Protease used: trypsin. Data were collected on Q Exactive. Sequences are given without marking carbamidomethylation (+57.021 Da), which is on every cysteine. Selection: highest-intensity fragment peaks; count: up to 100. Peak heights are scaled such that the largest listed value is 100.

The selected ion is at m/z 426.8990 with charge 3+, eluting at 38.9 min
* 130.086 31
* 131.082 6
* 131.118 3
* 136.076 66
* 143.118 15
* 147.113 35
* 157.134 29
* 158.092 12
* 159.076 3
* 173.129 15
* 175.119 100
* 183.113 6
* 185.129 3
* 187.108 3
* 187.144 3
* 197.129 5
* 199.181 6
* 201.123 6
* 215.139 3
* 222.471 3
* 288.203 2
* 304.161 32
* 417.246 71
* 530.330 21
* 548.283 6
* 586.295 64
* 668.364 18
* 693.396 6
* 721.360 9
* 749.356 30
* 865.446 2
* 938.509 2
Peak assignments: [(175.119, "y1"), (304.161, "y2"), (417.246, "y3"), (530.330, "y4"), (693.396, "y5"), (865.446, "y7"), (159.076, "b2"), (586.295, "b6"), (749.356, "b7"), (158.092, "y1-NH3"), (131.082, "a2"), (721.360, "a7"), (136.076, "imm Y")]
Top candidate: TGVRGDYLIER, secure
Theoretical neutral mass: 1277.6728 Da; Precursor mass error: +1.9 ppm; Bond coverage: 7 of 10; Neutral mass: 1277.675 Da; Residues the ladder does not order: T1-G2, V3-R4, G5-D6